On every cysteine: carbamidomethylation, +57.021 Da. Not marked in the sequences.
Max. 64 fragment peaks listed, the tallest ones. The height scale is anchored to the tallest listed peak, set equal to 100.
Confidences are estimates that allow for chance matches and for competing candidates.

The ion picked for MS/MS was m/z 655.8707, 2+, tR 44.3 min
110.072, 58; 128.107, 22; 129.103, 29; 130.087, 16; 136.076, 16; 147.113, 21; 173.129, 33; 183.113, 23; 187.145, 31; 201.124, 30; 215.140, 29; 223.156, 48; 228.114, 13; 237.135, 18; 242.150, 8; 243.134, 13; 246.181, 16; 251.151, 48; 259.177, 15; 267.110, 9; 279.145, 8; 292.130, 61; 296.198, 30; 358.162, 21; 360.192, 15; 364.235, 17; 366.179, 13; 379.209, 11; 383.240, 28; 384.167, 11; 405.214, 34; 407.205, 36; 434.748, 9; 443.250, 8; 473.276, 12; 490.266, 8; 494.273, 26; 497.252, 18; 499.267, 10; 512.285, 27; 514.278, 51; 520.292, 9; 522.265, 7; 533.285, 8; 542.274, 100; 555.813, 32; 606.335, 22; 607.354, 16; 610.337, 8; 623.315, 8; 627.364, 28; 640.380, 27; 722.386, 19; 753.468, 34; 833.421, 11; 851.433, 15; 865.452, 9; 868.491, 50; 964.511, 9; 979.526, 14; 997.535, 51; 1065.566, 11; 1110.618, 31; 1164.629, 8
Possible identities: {"VTLEDIKEHVK": "99%"}
PTMs: none
Formula: C58H99N15O19
Theoretical neutral mass: 1309.7242 Da
Bond coverage: 10 of 10
Protein: 26S proteasome non-ATPase regulatory subunit 3 (PSMD3, O43242)
Residues: 70-80
Taxon: Homo sapiens
Measured neutral mass: 1309.727 Da
Ions assigned: 110.07 immonium H, 129.10 y1-H2O, 130.09 y1-NH3, 147.11 y1, 173.13 a2, 183.11 b2-H2O, 187.15 int(TL-CO), 201.12 b2, 215.14 int(TL), 237.14 int(HV), 243.13 int(LE), 246.18 y2, 267.11 int(EH), 296.20 b3-H2O, 358.16 int(LED), 366.18 int(EHV), 383.24 y3, 434.75 y7^2, 443.25 b4, 490.27 y8-H2O^2, 494.27 y4-H2O, 499.27 y8^2, 512.29 y4, 533.29 b9^2, 555.81 y9^2, 606.34 y10^2, 640.38 y5, 753.47 y6, 868.49 y7, 979.53 y8-H2O, 997.54 y8, 1065.57 b9, 1110.62 y9, 1164.63 b10

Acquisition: The biological material was derived from Homo sapiens. The spectra were recorded with HCD fragmentation.